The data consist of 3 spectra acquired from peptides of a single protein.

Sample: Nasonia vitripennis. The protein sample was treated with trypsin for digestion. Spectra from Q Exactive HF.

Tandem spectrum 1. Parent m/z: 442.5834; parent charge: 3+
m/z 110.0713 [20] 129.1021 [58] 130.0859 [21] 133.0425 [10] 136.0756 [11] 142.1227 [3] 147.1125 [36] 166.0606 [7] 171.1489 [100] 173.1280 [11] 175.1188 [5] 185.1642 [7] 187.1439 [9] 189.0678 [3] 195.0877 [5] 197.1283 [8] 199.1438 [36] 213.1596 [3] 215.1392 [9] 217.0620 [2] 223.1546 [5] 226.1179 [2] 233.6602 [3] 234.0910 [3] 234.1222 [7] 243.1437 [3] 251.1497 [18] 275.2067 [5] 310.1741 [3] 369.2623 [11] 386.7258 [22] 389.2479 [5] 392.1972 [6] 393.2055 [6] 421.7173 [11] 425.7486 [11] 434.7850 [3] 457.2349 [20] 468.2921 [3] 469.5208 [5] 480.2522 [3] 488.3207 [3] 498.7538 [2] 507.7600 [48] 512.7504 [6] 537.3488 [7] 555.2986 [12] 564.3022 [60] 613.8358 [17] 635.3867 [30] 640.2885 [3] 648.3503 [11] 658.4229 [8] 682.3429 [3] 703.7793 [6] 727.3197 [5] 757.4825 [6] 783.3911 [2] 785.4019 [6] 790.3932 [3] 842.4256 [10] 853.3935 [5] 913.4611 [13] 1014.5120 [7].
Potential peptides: {"VVLTAGHC[Carbamidomethyl]VNKK": "very strong"}
Identified fragments:
y1 147.1125
y2 275.2067
y3 389.2479
y4 488.3207
y5 648.3503
y6 785.4019
y6++ 393.2055
y7 842.4256
y7++ 421.7173
y8 913.4611
y8++ 457.2349
y9 1014.5120
y9++ 507.7600
y10++ 564.3022
y11++ 613.8358
b2 199.1438
y1-H2O 129.1021
y1-NH3 130.0859
y9-H2O++ 498.7538
y10-H2O++ 555.2986
a2 171.1489
int(VL-CO) 185.1642
int(LT-CO) 187.1439
int(GH) 195.0877
int(LT-H2O) 197.1283
int(VL) 213.1596
int(LT) 215.1392
int(NK) 243.1437
immonium H 110.0713
immonium C(cam) 133.0425

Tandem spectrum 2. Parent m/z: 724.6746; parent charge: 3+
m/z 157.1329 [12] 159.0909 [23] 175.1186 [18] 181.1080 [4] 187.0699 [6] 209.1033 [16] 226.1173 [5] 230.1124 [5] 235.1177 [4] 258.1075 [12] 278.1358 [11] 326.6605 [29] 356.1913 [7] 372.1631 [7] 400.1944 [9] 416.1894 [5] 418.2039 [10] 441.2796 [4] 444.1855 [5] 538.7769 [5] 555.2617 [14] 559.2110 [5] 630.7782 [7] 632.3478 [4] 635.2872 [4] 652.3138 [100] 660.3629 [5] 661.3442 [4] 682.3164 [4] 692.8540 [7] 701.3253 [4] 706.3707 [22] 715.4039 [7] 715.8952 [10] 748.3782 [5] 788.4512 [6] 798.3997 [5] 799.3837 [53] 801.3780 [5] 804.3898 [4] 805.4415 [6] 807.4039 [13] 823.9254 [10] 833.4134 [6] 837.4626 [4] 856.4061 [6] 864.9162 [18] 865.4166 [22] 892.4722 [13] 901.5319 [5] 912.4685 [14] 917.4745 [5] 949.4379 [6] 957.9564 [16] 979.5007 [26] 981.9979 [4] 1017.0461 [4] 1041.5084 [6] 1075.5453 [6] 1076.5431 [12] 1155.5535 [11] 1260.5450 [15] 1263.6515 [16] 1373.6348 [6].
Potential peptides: {"AGEWDTQTKNEIFPHQDR": "very strong"}
Identified fragments:
y1 175.1186
y3 418.2039
y4 555.2617
y4++ 278.1358
y5 652.3138
y5++ 326.6605
y6 799.3837
y6++ 400.1944
y7 912.4685
y8 1041.5084
y9 1155.5535
y11++ 692.8540
y13++ 807.4039
y14++ 864.9162
y15++ 957.9564
b3 258.1075
b4 444.1855
b5 559.2110
b11 1260.5450
b11++ 630.7782
b12 1373.6348
y5-NH3 635.2872
y13-H2O++ 798.3997
y14-NH3++ 856.4061
y15-NH3++ 949.4379
a3 230.1124
a4 416.1894
int(GE) 187.0699
int(PH) 235.1177
immonium W 159.0909
y14++ iso1 865.4166

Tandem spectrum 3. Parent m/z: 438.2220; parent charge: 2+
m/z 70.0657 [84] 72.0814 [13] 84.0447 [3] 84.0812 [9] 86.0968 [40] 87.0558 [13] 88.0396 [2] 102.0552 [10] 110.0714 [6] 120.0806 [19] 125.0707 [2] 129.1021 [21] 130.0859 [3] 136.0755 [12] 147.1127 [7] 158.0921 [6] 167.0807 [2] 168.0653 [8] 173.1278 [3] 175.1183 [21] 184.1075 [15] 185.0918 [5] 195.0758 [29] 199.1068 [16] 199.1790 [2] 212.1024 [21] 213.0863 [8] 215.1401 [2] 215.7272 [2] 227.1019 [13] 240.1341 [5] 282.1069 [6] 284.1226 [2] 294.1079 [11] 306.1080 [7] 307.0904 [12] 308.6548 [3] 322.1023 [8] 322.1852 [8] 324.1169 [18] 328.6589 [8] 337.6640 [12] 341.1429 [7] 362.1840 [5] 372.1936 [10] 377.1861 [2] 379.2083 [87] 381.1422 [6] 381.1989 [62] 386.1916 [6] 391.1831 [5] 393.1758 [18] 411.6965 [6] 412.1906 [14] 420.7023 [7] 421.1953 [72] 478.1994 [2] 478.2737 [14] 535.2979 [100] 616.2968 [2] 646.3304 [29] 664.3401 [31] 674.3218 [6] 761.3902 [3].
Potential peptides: {"NPEGVGFR": "very strong"}
Identified fragments:
y1 175.1183
y2 322.1852
y3 379.2083
y4 478.2737
y5 535.2979
y6 664.3401
y7 761.3902
y7++ 381.1989
b2 212.1024
b3 341.1429
y1-NH3 158.0921
y3-NH3 362.1840
y6-H2O 646.3304
y7-H2O++ 372.1936
b2-NH3 195.0758
b3-NH3 324.1169
b4-NH3 381.1422
a1 87.0558
a2 184.1075
int(PE-CO) 199.1068
int(PE) 227.1019
int(PEG) 284.1226
immonium P 70.0657
immonium V 72.0814
immonium E-H2O 84.0447
immonium E 102.0552
immonium F 120.0806

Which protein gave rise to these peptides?
Phenoloxidase-activating factor 2 (100114842, A0A7M6ULQ6).

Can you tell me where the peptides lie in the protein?
NPEGVGFR (156-163), VVLTAGHCVNKK (210-221), AGEWDTQTKNEIFPHQDR (230-247).

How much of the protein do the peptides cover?
The peptides cover 38 of the 431 residues, i.e. 9%.